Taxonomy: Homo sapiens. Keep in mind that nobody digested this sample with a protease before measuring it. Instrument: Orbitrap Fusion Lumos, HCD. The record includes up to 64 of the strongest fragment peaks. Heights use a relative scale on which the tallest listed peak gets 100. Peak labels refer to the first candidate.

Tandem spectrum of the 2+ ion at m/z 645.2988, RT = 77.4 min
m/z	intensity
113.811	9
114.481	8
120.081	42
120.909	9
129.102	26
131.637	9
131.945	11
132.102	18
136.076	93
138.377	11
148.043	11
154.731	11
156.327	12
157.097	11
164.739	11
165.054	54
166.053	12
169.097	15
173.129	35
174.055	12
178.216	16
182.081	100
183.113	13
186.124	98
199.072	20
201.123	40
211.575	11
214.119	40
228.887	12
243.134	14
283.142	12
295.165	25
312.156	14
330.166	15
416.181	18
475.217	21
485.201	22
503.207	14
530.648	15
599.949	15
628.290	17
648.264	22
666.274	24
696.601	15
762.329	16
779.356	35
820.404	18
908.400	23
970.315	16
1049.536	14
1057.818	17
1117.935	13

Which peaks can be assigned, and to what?
182.081 y1, 186.124 a2, 136.076 imm(Y), 201.123 internal-SL, 214.119 b2, 779.356 b7, 173.129 internal-SL-28, 295.165 y2, 666.274 b6, 908.400 b8, 648.264 b6-18, 485.201 b5-18, 475.217 a5, 416.181 b4, 762.329 b7-17, 330.166 internal-LES, 243.134 internal-LE, 503.207 b5, 312.156 internal-LES-18, 183.113 internal-SL-18

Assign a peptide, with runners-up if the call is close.
NVDSSYLESLY
Assignment confidence: 99%

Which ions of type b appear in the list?
b2, b4, b5, b6, b7 and b8.